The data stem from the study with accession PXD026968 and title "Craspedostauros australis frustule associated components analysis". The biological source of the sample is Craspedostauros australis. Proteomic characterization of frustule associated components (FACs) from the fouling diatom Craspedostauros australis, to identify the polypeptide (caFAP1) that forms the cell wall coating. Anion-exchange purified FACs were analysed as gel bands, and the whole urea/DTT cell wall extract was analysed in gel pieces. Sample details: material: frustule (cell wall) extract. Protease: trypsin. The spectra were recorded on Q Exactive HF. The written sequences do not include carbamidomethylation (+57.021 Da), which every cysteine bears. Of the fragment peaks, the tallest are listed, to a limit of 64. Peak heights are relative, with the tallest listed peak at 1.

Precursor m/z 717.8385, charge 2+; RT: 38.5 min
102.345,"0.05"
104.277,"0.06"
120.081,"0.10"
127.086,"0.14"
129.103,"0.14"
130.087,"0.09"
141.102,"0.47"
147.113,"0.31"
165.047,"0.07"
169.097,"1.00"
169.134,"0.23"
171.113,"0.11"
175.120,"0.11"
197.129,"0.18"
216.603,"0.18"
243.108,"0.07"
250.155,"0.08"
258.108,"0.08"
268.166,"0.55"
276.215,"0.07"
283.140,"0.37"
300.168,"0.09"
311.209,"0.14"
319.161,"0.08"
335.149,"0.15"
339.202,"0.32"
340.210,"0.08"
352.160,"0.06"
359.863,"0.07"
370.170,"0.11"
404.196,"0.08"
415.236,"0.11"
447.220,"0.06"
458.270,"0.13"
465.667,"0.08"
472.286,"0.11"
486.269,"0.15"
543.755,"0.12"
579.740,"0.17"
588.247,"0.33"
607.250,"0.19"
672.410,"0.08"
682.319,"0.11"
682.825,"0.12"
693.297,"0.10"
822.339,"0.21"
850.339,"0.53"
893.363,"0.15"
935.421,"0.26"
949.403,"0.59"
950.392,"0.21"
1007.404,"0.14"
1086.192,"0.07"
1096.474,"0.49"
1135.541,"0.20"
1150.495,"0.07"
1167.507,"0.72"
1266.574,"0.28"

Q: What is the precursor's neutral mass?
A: 1433.662 Da. Working: subtract the proton mass 1.00728 from the m/z, then multiply by 2.

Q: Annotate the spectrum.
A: 169.097 [b2], 1167.507 [y10], 949.403 [y8], 268.166 [b3], 850.339 [y7], 1096.474 [y9], 141.102 [a2], 339.202 [b4], 147.113 [y1], 1266.574 [y11], 169.134 [internal PV-CO], 607.250 [y5], 197.129 [internal PV], 486.269 [b5], 129.103 [y1-H2O], 311.209 [a4], 682.825 [y12++ isotope], 171.113 [internal VA], 415.236 [internal PVAF], 682.319 [y12++], 120.081 [imm F], 130.087 [y1-NH3], 319.161 [y3], 250.155 [b3-H2O], 447.220 [y4]

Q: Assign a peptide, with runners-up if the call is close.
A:
  APVAFVNECQGDK - almost certain

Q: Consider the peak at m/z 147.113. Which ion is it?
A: m/z 147.113 represents y1, namely the last residue (K), charge 1+.

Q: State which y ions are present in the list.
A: y1, y3, y4, y5, y7, y8, y9, y10, y11 and y12.

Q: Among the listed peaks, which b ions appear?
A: b2, b3, b4 and b5.

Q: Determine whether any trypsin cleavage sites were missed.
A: No site was missed.